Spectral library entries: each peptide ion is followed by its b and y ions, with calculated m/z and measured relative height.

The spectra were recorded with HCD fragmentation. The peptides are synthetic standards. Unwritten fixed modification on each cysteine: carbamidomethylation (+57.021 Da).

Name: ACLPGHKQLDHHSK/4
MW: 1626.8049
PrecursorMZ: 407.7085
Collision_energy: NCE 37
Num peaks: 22
147.113 8 y1
186.106 2 y3^2+
232.075 33 b2
234.145 25 y2
246.129 100 y6^3+
254.635 6 y4^2+
345.159 1 b3
368.690 1 y6^2+
371.204 31 y3
377.200 6 y9^3+
428.558 4 y11^3+
496.767 3 y8^2+
508.263 21 y4
560.782 2 b10^2+
565.297 7 y9^2+
593.807 6 y10^2+
623.290 8 y5
642.334 7 y11^2+
736.374 9 y6
864.432 8 y7
992.527 8 y8
1186.608 1 y10

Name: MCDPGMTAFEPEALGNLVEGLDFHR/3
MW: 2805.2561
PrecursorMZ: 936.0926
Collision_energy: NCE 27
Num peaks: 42
175.119 6 y1
292.078 30 b2
312.178 5 y2
407.105 54 b3
459.246 10 y3
486.749 3 y8^2+
543.291 2 y9^2+
561.180 6 b5
574.273 9 y4
600.312 2 y10^2+
628.823 4 y11^2+
685.365 3 y12^2+
687.357 3 y5
692.220 19 b6
720.883 4 y13^2+
744.379 23 y6
793.268 10 b7
833.931 40 y15^2+
864.305 9 b8
873.421 27 y7
898.452 8 y16^2+
971.987 16 y17^2+
972.490 37 y8
1007.505 16 y18^2+
1011.373 8 b9
1058.029 31 y19^2+
1085.574 6 y9
1123.549 4 y20^2+
1140.416 15 b10
1152.060 11 y21^2+
1199.617 5 y10
1200.586 100 y22^2+
1256.638 24 y11
1258.100 30 y23^2+
1316.579 2 b24^2+
1338.115 3 y24^2+
1369.722 6 y12
1437.548 3 b13
1440.759 2 y13
1550.632 2 b14
1666.855 14 y15
1942.966 2 y17

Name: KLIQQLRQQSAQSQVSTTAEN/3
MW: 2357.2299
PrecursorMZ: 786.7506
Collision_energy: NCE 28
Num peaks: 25
133.061 46 y1
242.186 2 b2
262.103 19 y2
333.140 14 y3
355.270 5 b3
434.188 7 y4
504.819 2 b8^2+
535.236 2 y5
568.849 7 b9^2+
612.365 7 b10^2+
622.268 5 y6
647.883 15 b11^2+
711.912 39 b12^2+
721.336 4 y7
755.428 19 b13^2+
819.458 100 b14^2+
868.992 100 b15^2+
880.573 3 b7
912.508 34 b16^2+
963.032 14 b17^2+
1013.556 17 b18^2+
1049.074 16 b19^2+
1113.595 14 b20^2+
1136.690 4 b9
1294.759 4 b11

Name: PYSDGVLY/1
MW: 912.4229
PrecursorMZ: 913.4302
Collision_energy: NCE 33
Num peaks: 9
182.081 4 y1
261.123 75 b2
295.165 22 y2
348.155 73 b3
463.182 100 b4
520.204 83 b5
619.272 80 b6
653.314 1 y6
732.356 20 b7

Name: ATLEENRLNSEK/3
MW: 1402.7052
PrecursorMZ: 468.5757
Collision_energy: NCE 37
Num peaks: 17
147.113 100 y1
173.092 65 b2
276.155 18 y2
363.187 34 y3
373.711 1 y6^2+
430.733 30 y7^2+
477.230 17 y4
495.254 41 y8^2+
559.775 95 y9^2+
590.314 11 y5
616.318 57 y10^2+
666.841 9 y11^2+
746.416 5 y6
860.458 21 y7
989.501 32 y8
1041.532 1 b9
1118.544 32 y9

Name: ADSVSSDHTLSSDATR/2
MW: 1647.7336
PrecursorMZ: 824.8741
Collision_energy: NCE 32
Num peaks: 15
175.119 23 y1
187.071 27 b2
274.103 52 b3
347.204 56 y3
595.276 25 y11^2+
636.295 80 y6
638.792 61 y12^2+
688.326 25 y13^2+
731.842 83 y14^2+
749.379 52 y7
850.427 80 y8
987.485 77 y9
1102.512 20 y10
1189.544 50 y11
1276.576 100 y12

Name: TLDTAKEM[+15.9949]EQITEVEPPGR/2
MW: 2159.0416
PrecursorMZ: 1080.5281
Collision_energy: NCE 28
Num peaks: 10
426.246 100 y4
555.289 19 y5
654.357 6 y6
829.906 6 y14^2+
884.447 19 y8
915.949 12 y16^2+
916.435 19 b16^2+
1125.590 6 y10
1530.710 6 y13
1734.810 6 b15

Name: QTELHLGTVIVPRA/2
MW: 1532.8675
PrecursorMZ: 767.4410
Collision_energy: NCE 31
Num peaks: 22
230.114 8 b2
343.209 29 y3
359.156 10 b3
442.277 17 y4
472.240 7 b4
531.825 21 y10^2+
555.361 13 y5
588.367 5 y11^2+
609.299 16 b5
652.888 7 y12^2+
654.430 11 y6
703.412 6 y13^2+
722.383 12 b6
722.917 5 b13^2+
755.477 15 y7
812.499 100 y8
925.583 66 y9
1062.642 47 y10
1092.605 5 b10
1175.726 12 y11
1191.673 4 b11
1304.769 5 y12

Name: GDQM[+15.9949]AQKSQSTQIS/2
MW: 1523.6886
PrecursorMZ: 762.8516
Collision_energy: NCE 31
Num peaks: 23
106.050 19 y1
173.056 14 b2
219.134 71 y2
301.114 76 b3
347.193 23 y3
431.690 14 b8^2+
448.150 65 b4
495.719 53 b9^2+
519.187 67 b5
539.235 46 b10^2+
589.759 55 b11^2+
612.798 17 y11^2+
647.245 83 b6
653.788 64 b12^2+
710.330 37 b13^2+
775.340 25 b7
862.372 37 b8
878.458 29 y8
990.431 100 b9
1077.463 49 b10
1178.511 49 b11
1224.589 9 y11
1306.569 54 b12

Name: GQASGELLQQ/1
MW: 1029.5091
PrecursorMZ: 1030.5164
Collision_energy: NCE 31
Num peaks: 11
147.076 29 y1
186.087 31 b2
257.124 99 b3
275.135 71 y2
344.156 20 b4
388.219 21 y3
401.178 15 b5
501.303 19 y4
530.221 46 b6
643.305 100 b7
756.389 70 b8

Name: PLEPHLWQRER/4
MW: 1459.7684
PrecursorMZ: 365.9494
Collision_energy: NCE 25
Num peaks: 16
175.119 6 y1
211.144 16 b2
287.653 10 b5^2+
294.664 2 y4^2+
304.162 1 y2
340.187 17 b3
342.186 17 y7^3+
374.537 100 y8^3+
387.704 27 y5^2+
437.239 3 b4
444.246 72 y6^2+
455.246 7 y10^3+
512.775 35 y7^2+
561.302 84 y8^2+
574.298 3 b5
625.823 7 y9^2+

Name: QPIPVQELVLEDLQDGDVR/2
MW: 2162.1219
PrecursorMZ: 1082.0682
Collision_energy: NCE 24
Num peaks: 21
175.119 11 y1
226.119 11 b2
274.187 50 y2
339.203 94 b3
446.236 39 y4
535.324 6 b5
561.263 22 y5
689.321 22 y6
802.405 28 y7
814.910 6 y14^2+
912.971 100 y16^2+
917.432 44 y8
969.513 22 y17^2+
1004.578 6 b9
1046.475 67 y9
1159.559 94 y10
1258.627 50 y11
1371.711 39 y12
1500.754 28 y13
1628.813 39 y14
1824.934 56 y16

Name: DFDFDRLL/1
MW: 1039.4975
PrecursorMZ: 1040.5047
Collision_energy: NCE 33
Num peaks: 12
245.186 3 y2
263.103 24 b2
378.130 41 b3
401.287 71 y3
516.314 4 y4
525.198 6 b4
640.225 5 b5
663.382 100 y5
778.409 6 y6
796.326 30 b6
909.410 7 b7
925.478 73 y7